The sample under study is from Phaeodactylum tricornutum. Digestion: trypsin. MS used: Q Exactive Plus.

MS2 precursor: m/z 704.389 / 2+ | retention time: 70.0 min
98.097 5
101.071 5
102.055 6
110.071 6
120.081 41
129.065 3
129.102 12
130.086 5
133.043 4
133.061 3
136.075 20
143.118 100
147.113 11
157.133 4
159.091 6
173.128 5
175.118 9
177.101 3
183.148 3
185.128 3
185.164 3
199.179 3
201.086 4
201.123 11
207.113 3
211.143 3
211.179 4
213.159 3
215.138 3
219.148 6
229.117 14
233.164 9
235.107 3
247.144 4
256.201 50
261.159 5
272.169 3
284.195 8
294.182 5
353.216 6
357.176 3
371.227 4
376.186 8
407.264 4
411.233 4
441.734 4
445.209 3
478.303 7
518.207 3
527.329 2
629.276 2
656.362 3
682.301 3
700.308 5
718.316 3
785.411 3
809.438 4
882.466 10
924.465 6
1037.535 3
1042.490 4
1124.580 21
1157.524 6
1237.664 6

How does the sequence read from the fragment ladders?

Since the precursor at m/z 704.389 has charge 2+, its neutral mass is 1406.763 Da.

Starting from water plus a proton (19.018), the y series reads from the C-terminus:
y1 147.113: +128.095 = K
y2 294.182: +147.069 = F
y3 407.264: +113.082 = L/I
y4 478.303: +71.039 = A
y 809.438: +331.135 = a gap (residues unknown)
y 924.465: +115.027 = D
y 1124.580: +200.115 = a gap (could be L/I + S, or T + V, in either order)
y 1237.664: +113.084 = L/I
From the final y ion to the full peptide (MH+): 170.11 = L/I with the terminal +57.02

Stepping through the b ions from the N-terminus, beginning from a proton (1.007):
b 284.195: +283.188 = a gap (residues unknown)
b 371.227: +87.032 = S

Across the two ladders, b 371.227 to the complement of y 924.465: 113.09 = L/I

The steps fix [+57.0215]-LLSLD(331.135 Da)ALFK, where a mass stands for residues that they leave open. Mass does not tell L from I, so L stands for either.

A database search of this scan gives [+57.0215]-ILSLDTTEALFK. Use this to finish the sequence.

331.135 Da is TTE, whose residues add up to 331.138.
Peptide mass: 1406.766 Da (calculated).

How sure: 90%
Fragment ions:
147.113  y1
294.182  y2
407.264  y3
478.303  y4
809.438  y7
924.465  y8
1124.580  y10
1237.664  y11
284.195  b2
371.227  b3
129.102  y1-H2O
130.086  y1-NH3
353.216  b3-H2O
143.118  a1
256.201  a2
157.133  int AL-CO
173.128  int LS-CO
185.128  int AL
201.086  int EA
201.123  int LS
229.117  int LD
233.164  int LF-CO
261.159  int LF
102.055  imm. E
120.081  imm. F